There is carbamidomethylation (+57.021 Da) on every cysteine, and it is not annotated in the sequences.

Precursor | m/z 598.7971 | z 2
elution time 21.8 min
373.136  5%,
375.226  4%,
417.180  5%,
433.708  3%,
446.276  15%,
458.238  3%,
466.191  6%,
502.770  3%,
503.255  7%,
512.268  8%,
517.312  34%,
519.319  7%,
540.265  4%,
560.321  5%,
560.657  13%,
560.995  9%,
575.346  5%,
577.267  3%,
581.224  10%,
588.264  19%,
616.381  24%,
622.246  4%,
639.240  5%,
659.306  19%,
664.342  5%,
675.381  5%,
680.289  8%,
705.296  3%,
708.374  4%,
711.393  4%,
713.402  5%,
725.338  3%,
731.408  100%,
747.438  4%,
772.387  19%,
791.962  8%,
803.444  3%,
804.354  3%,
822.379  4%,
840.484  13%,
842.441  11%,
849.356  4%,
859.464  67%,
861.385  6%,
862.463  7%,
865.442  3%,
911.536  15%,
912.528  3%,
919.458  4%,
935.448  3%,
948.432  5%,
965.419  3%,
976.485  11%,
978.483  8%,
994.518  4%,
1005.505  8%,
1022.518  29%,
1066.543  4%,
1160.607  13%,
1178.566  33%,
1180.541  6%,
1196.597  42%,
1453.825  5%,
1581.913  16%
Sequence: SSYQDVASALR
Probability: 99%
Next best: -
Elemental formula: C50H81N15O19
Monoisotopic mass: 1195.5833 Da
Bonds covered: 6 of 10
Residues the ladder does not order: S8-R11
Fragment annotation:
| m/z | ion |
|---|---|
| 731.41 | y7 |
| 859.46 | y8 |
| 1196.60 | parent |
| 517.31 | y5 |
| 1022.52 | y9 |
| 616.38 | y6 |
| 446.28 | y4 |
| 842.44 | y8-NH3 |
| 581.22 | b5 |
| 680.29 | b6 |
| 1005.51 | y9-NH3 |
| 503.26 | y9-NH3²⁺ |
| 466.19 | b4 |
| 713.40 | y7-H2O |
| 502.77 | y9-H2O²⁺ |

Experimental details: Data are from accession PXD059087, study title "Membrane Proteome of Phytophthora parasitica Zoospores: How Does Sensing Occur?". The sample is from Phytophthora nicotianae. The sample: material: zoospore flagella membrane fraction; time: zoospore stage; medium: V8 liquid medium, then 2% water agar for 7 days, zoospores released in water; extract: membrane-enriched (Mem-PER), SDS-PAGE gel band in-gel tryptic digest. The protease used was trypsin. Analysis was carried out on timsTOF Pro.